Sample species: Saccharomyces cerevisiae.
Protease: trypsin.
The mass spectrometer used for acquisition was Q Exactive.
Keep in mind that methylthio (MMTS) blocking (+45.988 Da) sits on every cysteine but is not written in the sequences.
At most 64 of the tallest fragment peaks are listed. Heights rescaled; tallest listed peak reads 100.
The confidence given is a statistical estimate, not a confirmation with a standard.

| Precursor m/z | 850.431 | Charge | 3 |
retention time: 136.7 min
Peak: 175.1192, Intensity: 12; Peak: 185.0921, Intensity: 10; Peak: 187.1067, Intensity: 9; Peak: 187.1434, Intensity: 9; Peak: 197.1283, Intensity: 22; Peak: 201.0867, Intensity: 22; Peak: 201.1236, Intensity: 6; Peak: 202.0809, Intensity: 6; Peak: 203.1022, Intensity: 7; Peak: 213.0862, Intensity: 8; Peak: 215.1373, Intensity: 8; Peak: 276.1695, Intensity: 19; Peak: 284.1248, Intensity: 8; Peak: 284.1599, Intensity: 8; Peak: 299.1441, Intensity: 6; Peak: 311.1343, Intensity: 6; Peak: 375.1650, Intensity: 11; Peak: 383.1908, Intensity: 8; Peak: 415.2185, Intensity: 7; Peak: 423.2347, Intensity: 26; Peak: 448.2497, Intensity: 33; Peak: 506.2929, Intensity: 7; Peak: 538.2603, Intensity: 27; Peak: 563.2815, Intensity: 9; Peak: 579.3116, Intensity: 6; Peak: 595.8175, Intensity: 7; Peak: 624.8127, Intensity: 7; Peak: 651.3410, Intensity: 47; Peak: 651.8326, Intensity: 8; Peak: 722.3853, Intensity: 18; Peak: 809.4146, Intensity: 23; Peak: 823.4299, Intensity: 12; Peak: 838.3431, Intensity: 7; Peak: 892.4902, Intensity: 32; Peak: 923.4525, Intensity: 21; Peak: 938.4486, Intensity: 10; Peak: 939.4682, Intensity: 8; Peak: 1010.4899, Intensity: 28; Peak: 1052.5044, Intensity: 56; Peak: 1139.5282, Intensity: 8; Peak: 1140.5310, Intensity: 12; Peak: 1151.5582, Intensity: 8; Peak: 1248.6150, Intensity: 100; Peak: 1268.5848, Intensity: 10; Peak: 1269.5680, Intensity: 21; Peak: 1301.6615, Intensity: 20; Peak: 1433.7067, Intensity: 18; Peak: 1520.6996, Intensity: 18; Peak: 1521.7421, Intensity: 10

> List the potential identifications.
KFADGFLIHSGQPVNDFIDTATR [firm, 99%]

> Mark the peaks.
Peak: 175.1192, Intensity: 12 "y1"; Peak: 185.0921, Intensity: 10 "unassigned"; Peak: 187.1067, Intensity: 9 "unassigned"; Peak: 187.1434, Intensity: 9 "unassigned"; Peak: 197.1283, Intensity: 22 "internal PV"; Peak: 201.0867, Intensity: 22 "unassigned"; Peak: 201.1236, Intensity: 6 "unassigned"; Peak: 202.0809, Intensity: 6 "unassigned"; Peak: 203.1022, Intensity: 7 "unassigned"; Peak: 213.0862, Intensity: 8 "unassigned"; Peak: 215.1373, Intensity: 8 "unassigned"; Peak: 276.1695, Intensity: 19 "b2"; Peak: 284.1248, Intensity: 8 "unassigned"; Peak: 284.1599, Intensity: 8 "unassigned"; Peak: 299.1441, Intensity: 6 "unassigned"; Peak: 311.1343, Intensity: 6 "unassigned"; Peak: 375.1650, Intensity: 11 "unassigned"; Peak: 383.1908, Intensity: 8 "unassigned"; Peak: 415.2185, Intensity: 7 "unassigned"; Peak: 423.2347, Intensity: 26 "unassigned"; Peak: 448.2497, Intensity: 33 "y4"; Peak: 506.2929, Intensity: 7 "unassigned"; Peak: 538.2603, Intensity: 27 "unassigned"; Peak: 563.2815, Intensity: 9 "y5"; Peak: 579.3116, Intensity: 6 "unassigned"; Peak: 595.8175, Intensity: 7 "unassigned"; Peak: 624.8127, Intensity: 7 "y11 2+"; Peak: 651.3410, Intensity: 47 "b12 2+"; Peak: 651.8326, Intensity: 8 "unassigned"; Peak: 722.3853, Intensity: 18 "unassigned"; Peak: 809.4146, Intensity: 23 "unassigned"; Peak: 823.4299, Intensity: 12 "y7"; Peak: 838.3431, Intensity: 7 "unassigned"; Peak: 892.4902, Intensity: 32 "b8"; Peak: 923.4525, Intensity: 21 "unassigned"; Peak: 938.4486, Intensity: 10 "y8"; Peak: 939.4682, Intensity: 8 "unassigned"; Peak: 1010.4899, Intensity: 28 "unassigned"; Peak: 1052.5044, Intensity: 56 "y9"; Peak: 1139.5282, Intensity: 8 "unassigned"; Peak: 1140.5310, Intensity: 12 "unassigned"; Peak: 1151.5582, Intensity: 8 "y10"; Peak: 1248.6150, Intensity: 100 "y11"; Peak: 1268.5848, Intensity: 10 "unassigned"; Peak: 1269.5680, Intensity: 21 "unassigned"; Peak: 1301.6615, Intensity: 20 "b12"; Peak: 1433.7067, Intensity: 18 "y13"; Peak: 1520.6996, Intensity: 18 "unassigned"; Peak: 1521.7421, Intensity: 10 "unassigned"